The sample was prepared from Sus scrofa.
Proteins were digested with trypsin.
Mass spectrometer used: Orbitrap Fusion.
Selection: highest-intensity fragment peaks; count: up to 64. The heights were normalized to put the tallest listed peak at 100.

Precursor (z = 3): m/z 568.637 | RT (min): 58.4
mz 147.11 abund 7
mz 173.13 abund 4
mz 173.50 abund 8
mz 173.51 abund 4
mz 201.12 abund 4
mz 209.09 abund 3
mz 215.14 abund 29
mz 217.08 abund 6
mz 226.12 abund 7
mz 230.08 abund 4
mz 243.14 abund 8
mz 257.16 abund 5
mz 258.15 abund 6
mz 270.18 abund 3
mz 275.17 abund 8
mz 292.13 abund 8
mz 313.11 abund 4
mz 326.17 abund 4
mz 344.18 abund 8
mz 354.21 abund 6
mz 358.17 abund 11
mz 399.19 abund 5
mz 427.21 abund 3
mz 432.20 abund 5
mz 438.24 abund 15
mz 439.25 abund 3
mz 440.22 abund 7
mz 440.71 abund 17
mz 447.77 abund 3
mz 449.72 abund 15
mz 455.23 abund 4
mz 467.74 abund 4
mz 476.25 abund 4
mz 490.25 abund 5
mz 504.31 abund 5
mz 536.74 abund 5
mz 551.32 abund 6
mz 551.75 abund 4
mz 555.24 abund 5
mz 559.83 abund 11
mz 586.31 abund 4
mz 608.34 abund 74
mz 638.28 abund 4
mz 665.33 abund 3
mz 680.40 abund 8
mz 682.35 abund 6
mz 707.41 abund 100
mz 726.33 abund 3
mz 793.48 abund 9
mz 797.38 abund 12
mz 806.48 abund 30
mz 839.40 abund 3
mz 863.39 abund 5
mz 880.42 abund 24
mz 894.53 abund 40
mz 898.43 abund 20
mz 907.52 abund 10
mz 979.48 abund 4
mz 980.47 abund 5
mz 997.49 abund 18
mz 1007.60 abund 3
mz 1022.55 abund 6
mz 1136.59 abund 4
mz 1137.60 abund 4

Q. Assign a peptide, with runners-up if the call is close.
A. NKDPLNDTVVGLYQK 0.99

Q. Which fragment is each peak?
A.
y1	147.11
y2	275.17
y3	438.24
y4	551.32
y5	608.34
y6	707.41
y6++	354.21
y7	806.48
y8	907.52
y9	1022.55
y10	1136.59
b3	358.17
b4	455.23
b6	682.35
b7	797.38
b7++	399.19
b8	898.43
b8++	449.72
b9	997.49
y2-H2O	257.16
y2-NH3	258.15
b2-NH3	226.12
b6-NH3	665.33
b8-H2O	880.42
b8-H2O++	440.71
b9-H2O	979.48
b9-NH3	980.47
b9-H2O++	490.25
internal-TV-CO	173.13
internal-TV	201.12
internal-DT	217.08
internal-ND	230.08
internal-VGL	270.18
internal-YQ	292.13
internal-DPL	326.17
internal-DPLN	440.22
y10 iso1	1137.60

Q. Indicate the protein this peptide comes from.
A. Myosin-2 (MYH2, Q9TV63), residues 600 to 614; it is shared, with other genes numbering 1.

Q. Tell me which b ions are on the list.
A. b3, b4, b6, b7, b8 and b9.

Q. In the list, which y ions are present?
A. y1, y2, y3, y4, y5, y6, y7, y8, y9 and y10.

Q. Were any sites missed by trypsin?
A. Number missed: 1, directly after K2.